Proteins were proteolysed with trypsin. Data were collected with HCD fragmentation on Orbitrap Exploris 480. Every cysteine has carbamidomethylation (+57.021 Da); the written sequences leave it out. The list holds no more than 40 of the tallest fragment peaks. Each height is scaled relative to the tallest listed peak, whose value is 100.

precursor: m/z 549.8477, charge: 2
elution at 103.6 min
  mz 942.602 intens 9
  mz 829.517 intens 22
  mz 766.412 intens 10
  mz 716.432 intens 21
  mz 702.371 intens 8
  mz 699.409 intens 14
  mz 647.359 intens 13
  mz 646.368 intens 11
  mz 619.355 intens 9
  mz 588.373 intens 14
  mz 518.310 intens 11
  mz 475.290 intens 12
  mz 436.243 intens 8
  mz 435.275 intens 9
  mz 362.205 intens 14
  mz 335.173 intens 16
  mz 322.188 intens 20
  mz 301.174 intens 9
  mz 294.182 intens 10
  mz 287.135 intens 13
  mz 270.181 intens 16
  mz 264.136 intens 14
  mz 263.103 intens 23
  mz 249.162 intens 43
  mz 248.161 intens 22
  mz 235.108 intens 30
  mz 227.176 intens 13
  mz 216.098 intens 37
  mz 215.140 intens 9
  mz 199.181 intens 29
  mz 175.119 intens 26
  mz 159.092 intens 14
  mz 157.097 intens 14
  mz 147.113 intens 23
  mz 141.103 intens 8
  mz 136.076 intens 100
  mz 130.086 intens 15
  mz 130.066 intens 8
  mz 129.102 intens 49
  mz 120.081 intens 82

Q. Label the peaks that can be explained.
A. 129.102 is a2 | 130.086 is y1-NH3 | 147.113 is y1 | 157.097 is b2 | 216.098 is internal GGT | 248.161 is y2 | 270.181 is b3 | 362.205 is y4 | 475.290 is y5 | 588.373 is y6 | 699.409 is y7-NH3 | 716.432 is y7 | 829.517 is y8 | 942.602 is y9

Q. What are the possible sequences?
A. GVLLQLLGGTK [99%]

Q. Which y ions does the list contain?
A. y1, y2, y4, y5, y6, y7, y8 and y9.

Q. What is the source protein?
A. DNA replication licensing factor MCM4 (A0A8R2M3X2), residues 467 to 477; it is shared, with other genes numbering 2.

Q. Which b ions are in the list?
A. b2 and b3.